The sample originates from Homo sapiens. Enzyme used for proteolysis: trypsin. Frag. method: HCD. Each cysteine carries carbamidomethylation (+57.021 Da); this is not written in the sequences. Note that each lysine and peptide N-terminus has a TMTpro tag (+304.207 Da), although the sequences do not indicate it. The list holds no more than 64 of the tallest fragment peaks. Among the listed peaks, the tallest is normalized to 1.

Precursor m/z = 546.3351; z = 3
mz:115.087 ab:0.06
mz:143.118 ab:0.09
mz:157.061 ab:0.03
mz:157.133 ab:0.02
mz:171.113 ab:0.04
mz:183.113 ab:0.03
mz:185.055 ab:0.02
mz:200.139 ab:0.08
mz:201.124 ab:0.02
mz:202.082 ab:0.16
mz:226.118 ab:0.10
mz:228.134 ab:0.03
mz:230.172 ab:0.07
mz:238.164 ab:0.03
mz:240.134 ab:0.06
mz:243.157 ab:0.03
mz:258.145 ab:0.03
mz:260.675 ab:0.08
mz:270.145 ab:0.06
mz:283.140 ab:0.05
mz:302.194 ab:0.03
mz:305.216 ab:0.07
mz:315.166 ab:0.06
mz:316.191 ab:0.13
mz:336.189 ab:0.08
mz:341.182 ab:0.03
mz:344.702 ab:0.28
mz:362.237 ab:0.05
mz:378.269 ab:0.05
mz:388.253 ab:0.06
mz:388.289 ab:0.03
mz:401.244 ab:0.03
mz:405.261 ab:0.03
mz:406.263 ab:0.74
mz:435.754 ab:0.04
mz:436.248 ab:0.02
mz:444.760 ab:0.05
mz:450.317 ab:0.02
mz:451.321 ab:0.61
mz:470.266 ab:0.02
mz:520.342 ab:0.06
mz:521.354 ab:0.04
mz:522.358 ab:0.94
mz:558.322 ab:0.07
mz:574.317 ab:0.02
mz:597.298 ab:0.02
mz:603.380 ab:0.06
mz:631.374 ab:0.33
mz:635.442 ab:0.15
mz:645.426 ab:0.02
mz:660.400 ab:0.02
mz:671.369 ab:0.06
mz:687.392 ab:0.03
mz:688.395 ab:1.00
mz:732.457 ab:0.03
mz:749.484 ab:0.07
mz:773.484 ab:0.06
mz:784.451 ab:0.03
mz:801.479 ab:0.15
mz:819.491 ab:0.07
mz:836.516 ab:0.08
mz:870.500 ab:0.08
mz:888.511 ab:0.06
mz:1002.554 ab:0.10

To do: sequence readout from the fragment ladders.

Taking the precursor at m/z 546.3351 with its charge of 3+, we get a neutral mass of 1635.983 Da.

y series | from C-terminus | start H2O + H+ (19.018):
y1 451.321: +432.303 = K(+304.21)
y2 522.358: +71.037 = A
y3 635.442: +113.084 = L/I
y4 749.484: +114.042 = N
y5 836.516: +87.032 = S
Beyond the last y ion, up to the whole peptide (MH+): 800.47 = an unassigned stretch

b ladder, starting at 1.007 for a proton, read from the N-terminus:
b1 406.263: +405.256 = T with the terminal +304.21
b3 631.374: +225.111 = a mass that would fit P + Q
b4 688.395: +57.021 = G
b5 801.479: +113.084 = L/I
b6 888.511: +87.032 = S
b7 1002.554: +114.043 = N
The whole peptide (MH+ - H2O) lies 616.43 above the last b ion, matching an unassigned stretch

What the steps support is T<gap 225.111>GLSNLAK; they leave the rest open. L stands for leucine or isoleucine, which have the same mass.

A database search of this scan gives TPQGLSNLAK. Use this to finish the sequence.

- PQ: calculated 225.111, observed 225.111
Total: 1635.981 Da calculated, 1635.983 Da from the precursor.

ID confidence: 99%
Identified fragments:
- 143.118: internal GL-CO
- 171.113: internal GL
- 183.113: internal LS-H2O
- 200.139: internal NL-CO
- 201.124: internal LS
- 202.082: internal SN
- 226.118: internal PQ
- 228.134: internal NL
- 240.134: internal GLS-H2O
- 258.145: internal GLS
- 283.140: internal PQG
- 305.216: cleaved tag
- 315.166: internal LSN
- 378.269: a1
- 406.263: b1
- 451.321: y1
- 522.358: y2
- 597.298: internal PQGLSN
- 603.380: a3
- 631.374: b3
- 635.442: y3
- 660.400: a4
- 671.369: b4-NH3
- 688.395: b4
- 732.457: y4-NH3
- 749.484: y4
- 773.484: a5
- 784.451: b5-NH3
- 801.479: b5
- 819.491: y5-NH3
- 836.516: y5
- 870.500: b6-H2O
- 888.511: b6
- 1002.554: b7